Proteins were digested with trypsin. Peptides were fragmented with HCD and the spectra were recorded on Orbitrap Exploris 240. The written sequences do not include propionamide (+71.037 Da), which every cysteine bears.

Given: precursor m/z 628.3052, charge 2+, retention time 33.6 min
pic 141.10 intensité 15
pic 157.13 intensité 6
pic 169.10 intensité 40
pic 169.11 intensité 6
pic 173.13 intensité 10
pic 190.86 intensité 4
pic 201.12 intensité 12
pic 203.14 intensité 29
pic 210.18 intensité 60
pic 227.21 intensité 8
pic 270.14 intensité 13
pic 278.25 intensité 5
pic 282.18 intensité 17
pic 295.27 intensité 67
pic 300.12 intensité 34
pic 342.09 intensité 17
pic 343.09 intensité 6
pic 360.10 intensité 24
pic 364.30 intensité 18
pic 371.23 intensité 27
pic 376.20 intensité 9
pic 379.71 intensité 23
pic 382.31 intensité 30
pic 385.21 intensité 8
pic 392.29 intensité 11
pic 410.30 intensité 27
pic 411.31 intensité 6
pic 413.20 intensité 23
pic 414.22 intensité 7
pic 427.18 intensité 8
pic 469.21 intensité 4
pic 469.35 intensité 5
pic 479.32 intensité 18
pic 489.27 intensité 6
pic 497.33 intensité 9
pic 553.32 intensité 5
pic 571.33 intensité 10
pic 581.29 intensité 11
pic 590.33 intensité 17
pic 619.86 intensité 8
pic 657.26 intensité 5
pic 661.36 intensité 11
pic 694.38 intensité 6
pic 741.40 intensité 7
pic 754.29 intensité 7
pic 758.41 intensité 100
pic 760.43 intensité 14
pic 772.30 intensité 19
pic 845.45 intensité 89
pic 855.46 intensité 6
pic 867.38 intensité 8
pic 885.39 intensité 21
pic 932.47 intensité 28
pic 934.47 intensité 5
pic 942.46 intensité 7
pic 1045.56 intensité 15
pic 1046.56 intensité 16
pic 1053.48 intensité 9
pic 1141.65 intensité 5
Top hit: EDDLPSDLPALA - high
PTMs: none; Formula: C54H86N12O22; Intensity explained: 15%; Cleavages seen: 4 of 11; Stretches of unproven order: E1-D3, L4-D7, P9-A10, L11-A12
Marked peaks: 203.14 y2; 371.23 y4; 360.10 b3; 885.39 b8; 772.30 b7; 342.09 b3-H2O; 1053.48 b10; 867.38 b8-H2O; 754.29 b7-H2O